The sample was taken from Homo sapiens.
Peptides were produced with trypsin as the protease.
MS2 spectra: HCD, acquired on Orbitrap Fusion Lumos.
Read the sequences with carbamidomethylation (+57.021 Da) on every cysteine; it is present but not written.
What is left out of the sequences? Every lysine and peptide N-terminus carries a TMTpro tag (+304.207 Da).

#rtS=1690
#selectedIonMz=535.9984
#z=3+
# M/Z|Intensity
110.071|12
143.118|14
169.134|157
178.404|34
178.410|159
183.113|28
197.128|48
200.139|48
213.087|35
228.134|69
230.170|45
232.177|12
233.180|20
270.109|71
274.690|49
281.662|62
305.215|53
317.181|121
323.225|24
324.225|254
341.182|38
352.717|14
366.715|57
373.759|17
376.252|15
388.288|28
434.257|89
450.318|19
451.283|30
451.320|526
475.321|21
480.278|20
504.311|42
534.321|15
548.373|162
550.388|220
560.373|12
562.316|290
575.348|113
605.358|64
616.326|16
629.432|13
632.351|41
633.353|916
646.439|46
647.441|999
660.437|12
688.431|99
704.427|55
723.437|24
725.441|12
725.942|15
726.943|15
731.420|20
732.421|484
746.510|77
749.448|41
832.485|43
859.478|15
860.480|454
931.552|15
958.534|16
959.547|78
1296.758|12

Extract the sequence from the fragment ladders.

The 3+ precursor ion, m/z 535.9984, has neutral mass 1604.973 Da.

y series | from C-terminus | start H2O + H+ (19.018):
y1 451.320: +432.302 = K(+304.21)
y2 550.388: +99.068 = V
y3 647.441: +97.053 = P
y4 746.510: +99.069 = V
Step from the last y ion to MH+: 859.47 = a gap, not read here

Series: b; read from: N-terminus; start: a proton (1.007):
b1 434.257: +433.250 = E with the terminal +304.21
b2 562.316: +128.059 = Q
b3 633.353: +71.037 = A
b4 732.421: +99.068 = V
b5 860.480: +128.059 = Q
b6 959.547: +99.067 = V
What remains between the final b ion and the whole peptide (MH+, less water)? 628.42 = a gap, not read here

The peptide that matches is EQAVQVPVK, with a calculated mass of 1604.975 Da.

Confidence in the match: secure, 99%
Identified fragments: 169.134 = internal-VP-CO, 197.128 = internal-VP, 200.139 = internal-VQ-CO, 228.134 = internal-VQ, 305.215 = whole tag, 324.225 = y3++, 373.759 = y4++, 434.257 = b1+, 451.320 = y1+, 534.321 = a2+, 550.388 = y2+, 562.316 = b2+, 605.358 = a3+, 616.326 = b3-NH3+, 629.432 = y3-H2O+, 633.353 = b3+, 647.441 = y3+, 704.427 = a4+, 732.421 = b4+, 746.510 = y4+, 832.485 = a5+, 860.480 = b5+, 931.552 = a6+, 959.547 = b6+